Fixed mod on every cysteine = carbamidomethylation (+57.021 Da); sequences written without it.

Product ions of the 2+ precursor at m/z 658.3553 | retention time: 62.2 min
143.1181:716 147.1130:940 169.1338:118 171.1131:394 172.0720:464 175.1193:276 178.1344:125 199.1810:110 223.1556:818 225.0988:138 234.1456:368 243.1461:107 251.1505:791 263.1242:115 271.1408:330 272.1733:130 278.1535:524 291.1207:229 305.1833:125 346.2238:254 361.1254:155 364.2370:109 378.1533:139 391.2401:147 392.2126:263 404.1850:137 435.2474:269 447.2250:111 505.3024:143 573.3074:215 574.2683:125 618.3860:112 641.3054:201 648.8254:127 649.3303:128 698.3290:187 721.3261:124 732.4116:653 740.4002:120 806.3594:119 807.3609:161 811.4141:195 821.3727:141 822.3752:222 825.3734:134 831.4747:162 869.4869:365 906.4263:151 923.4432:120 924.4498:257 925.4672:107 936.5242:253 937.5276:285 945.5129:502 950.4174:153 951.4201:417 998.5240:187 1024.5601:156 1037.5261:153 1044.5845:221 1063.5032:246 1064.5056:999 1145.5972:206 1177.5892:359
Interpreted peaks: 143.1181: a2, 147.1130: y1, 171.1131: b2, 234.1456: y2, 305.1833: y3, 392.2126: y4, 435.2474: y8^2, 447.2250: b4, 505.3024: y5, 573.3074: y10^2, 618.3860: y6, 698.3290: b6, 811.4141: b7, 869.4869: y8, 998.5240: y9, 1145.5972: y10
Best match: AVFEHNLLSASK [very high, 99%]
Monoisotopic mass: 1314.6932 Da
Precursor error: +2.2 ppm
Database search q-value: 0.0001
Species: Bombyx mori
Measured neutral mass: 1314.696 Da

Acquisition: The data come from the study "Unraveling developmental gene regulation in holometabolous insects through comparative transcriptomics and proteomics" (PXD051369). The analysed material came from Bombyx mori. The peptides come from proteins digested with trypsin. Precursors were fragmented using HCD; instrument: Orbitrap Exploris 480.